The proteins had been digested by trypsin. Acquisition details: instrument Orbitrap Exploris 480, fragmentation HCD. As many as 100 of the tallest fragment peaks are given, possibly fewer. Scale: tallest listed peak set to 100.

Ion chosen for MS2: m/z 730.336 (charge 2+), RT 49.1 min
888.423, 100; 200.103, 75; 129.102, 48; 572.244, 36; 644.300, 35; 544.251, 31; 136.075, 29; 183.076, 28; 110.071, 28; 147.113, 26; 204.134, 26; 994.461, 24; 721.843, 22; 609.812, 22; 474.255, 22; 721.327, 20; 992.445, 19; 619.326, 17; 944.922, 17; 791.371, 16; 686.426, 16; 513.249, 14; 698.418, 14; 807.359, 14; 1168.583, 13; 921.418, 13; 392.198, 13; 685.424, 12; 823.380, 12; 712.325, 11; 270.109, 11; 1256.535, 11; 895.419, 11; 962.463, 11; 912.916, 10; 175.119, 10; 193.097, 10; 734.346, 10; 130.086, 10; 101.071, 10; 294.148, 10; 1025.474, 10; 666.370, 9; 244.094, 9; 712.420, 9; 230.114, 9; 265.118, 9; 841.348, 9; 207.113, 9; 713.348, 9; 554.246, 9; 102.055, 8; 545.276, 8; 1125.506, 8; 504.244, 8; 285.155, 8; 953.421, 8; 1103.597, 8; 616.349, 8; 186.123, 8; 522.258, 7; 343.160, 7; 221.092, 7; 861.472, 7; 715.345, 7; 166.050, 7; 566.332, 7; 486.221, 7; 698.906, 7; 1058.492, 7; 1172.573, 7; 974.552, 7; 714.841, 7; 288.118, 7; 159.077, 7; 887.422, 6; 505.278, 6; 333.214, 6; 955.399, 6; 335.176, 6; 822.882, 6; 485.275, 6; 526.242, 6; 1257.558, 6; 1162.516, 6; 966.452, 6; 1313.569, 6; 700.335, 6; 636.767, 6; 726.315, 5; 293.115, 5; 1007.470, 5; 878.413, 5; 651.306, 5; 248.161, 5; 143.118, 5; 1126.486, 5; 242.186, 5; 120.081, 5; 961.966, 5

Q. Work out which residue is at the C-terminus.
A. Lysine, written K.

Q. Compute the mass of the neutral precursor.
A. 1458.657 Da, calculated as (m/z − 1.00728) × 2.

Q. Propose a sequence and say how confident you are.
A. GTEFHPGN[Deamidated]NIGMGK
Estimated probability: 98%

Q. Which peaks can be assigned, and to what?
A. 102.06: immonium E, 110.07: immonium H, 120.08: immonium F, 129.10: y1-18, 130.09: y1-17, 147.11: y1, 159.08: b2, 186.12: y2-18, 204.13: y2, 270.11: b3-18, 285.16: internal-NIG, 288.12: b3, 335.18: y3, 343.16: internal-N[Deamidated]NI, 392.20: y4, 505.28: y5, 513.25: y10^2, 544.25: a5, 554.25: b5-18, 572.24: b5, 619.33: y6, 651.31: y12^2, 721.33: precursor-18^2, 726.32: b7, 734.35: y7, 791.37: y8, 841.35: b8, 888.42: y9, 955.40: b9, 1025.47: y10, 1125.51: b11, 1172.57: y11, 1256.54: b12, 1313.57: b13

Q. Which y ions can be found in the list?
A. y1, y2, y3, y4, y5, y6, y7, y8, y9, y10, y11 and y12.